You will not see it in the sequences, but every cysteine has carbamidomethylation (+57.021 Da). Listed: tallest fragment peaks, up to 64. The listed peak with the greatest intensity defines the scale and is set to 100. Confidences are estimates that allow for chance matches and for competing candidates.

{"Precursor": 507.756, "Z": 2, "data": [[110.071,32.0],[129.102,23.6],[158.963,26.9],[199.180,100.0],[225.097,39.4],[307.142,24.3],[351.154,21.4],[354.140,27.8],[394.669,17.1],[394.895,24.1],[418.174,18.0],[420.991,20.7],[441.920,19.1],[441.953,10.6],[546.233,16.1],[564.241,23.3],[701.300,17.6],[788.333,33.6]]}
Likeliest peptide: IISHEQCK
Chance of being right: 98%
PTMs: only the fixed ones
Chemical formula: C42H71N13O14S
Calculated mass: 1013.4964 Da
Backbone bonds with an ion: 4 of 7
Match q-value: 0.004
Neutral mass: 1013.497 Da
Fragment annotation:
mz,ion
110.071,Imm-H
129.102,y1-H2O
199.180,a2
225.097,internal SH
307.142,y2
351.154,y5^2+
354.140,internal SHE
394.669,y6^2+
418.174,y3-NH3
546.233,y4-H2O
564.241,y4
701.300,y5
788.333,y6

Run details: The origin of the sample is Rattus norvegicus. Digestion protease: trypsin.